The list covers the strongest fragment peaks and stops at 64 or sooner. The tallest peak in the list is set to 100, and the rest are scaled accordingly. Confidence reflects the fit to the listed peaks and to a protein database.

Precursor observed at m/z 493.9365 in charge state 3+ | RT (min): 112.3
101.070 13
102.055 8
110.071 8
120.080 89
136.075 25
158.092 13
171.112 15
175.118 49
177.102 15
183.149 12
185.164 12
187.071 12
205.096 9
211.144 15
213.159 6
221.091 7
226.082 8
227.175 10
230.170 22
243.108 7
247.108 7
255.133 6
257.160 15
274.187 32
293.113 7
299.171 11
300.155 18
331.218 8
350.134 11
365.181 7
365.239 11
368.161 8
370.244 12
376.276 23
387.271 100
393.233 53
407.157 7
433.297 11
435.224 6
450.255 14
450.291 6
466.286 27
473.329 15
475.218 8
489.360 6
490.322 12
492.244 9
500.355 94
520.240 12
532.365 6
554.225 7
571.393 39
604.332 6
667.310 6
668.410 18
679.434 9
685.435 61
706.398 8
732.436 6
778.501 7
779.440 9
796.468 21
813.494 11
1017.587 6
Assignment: LGEYGFQNALLVR, 50%; else LGEYGFQNALIVR, 50%
Identified fragments, assuming the first:
175.118 y1
274.187 y2
387.271 y3
500.355 y4
571.393 y5
685.435 y6
813.494 y7
1017.587 y9
171.112 b2
300.155 b3
520.240 b5
667.310 b6
158.092 y1-17
257.160 y2-17
370.244 y3-17
668.410 y6-17
796.468 y7-17
492.244 a5
177.102 int. GF-28
185.164 int. LV-28
187.071 int. GE
205.096 int. GF
213.159 int. LV
221.091 int. YG
227.175 int. LL
243.108 int. QN
293.113 int. EY
299.171 int. NAL
350.134 int. GEY
368.161 int. YGF
407.157 int. GEYG
101.070 immonium Q
102.055 immonium E
120.080 immonium F
136.075 immonium Y

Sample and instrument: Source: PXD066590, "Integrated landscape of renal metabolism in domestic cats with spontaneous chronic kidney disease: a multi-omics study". The sample comes from Felis catus. Conditions of this sample: material: kidney medulla. The proteins underwent trypsin digestion. The data come from Orbitrap Fusion Lumos.